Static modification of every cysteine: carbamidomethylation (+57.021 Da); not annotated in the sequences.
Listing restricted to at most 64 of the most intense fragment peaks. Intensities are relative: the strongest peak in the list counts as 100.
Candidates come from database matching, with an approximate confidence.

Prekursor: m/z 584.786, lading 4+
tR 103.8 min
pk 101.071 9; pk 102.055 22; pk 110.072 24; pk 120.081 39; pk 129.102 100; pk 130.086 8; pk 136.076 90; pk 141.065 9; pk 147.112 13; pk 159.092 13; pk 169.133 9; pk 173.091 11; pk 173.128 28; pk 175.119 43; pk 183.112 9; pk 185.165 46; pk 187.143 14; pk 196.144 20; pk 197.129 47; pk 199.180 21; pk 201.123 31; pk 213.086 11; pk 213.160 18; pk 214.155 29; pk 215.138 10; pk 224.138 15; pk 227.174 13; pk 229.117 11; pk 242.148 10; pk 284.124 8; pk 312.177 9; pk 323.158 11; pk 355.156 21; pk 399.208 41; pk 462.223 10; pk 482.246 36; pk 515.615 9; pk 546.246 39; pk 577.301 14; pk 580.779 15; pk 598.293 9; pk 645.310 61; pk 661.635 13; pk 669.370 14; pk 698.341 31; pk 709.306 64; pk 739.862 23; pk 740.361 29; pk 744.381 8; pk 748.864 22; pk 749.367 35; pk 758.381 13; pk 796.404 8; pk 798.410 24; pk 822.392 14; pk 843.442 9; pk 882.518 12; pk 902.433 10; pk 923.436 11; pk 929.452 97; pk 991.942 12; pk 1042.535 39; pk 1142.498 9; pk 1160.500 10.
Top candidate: QLLDDEERITAETLYM[+15.9949]SHR (confidence 90%)
Mods: oxidation on M16
Elemental formula: C98H158N28O36S
Calculated monoisotopic mass: 2335.1114 Da
Intensity explained: 43%
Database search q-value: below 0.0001
Source protein: Extended synaptotagmin-1 (Esyt1, Q3U7R1)
Precursor neutral mass: 2335.115 Da
Peak annotations: 136.076 is immonium Y; 709.306 is y5; 645.310 is y5-CH4SO; 175.119 is y1; 399.208 is y3; 546.246 is y4; 482.246 is y4-CH4SO; 749.367 is b13-H2O²⁺+i; 698.341 is b12-H2O²⁺; 214.155 is a2; 110.072 is immonium H; 748.864 is b13-H2O²⁺; 102.055 is immonium E; 355.156 is y5²⁺; 224.138 is b2-H2O; 822.392 is y6; 923.436 is y7; 323.158 is y5-CH4SO²⁺; 462.223 is y7²⁺; 242.148 is b2; 598.293 is b10-H2O²⁺; 101.071 is a1; 312.177 is y2

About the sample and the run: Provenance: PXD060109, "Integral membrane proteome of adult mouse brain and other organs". organism=Mus musculus. Recorded for this sample: genotype: wild type; material: lung; extract: integral membrane fraction (carbonate-extracted); time: adult. Protease used: trypsin.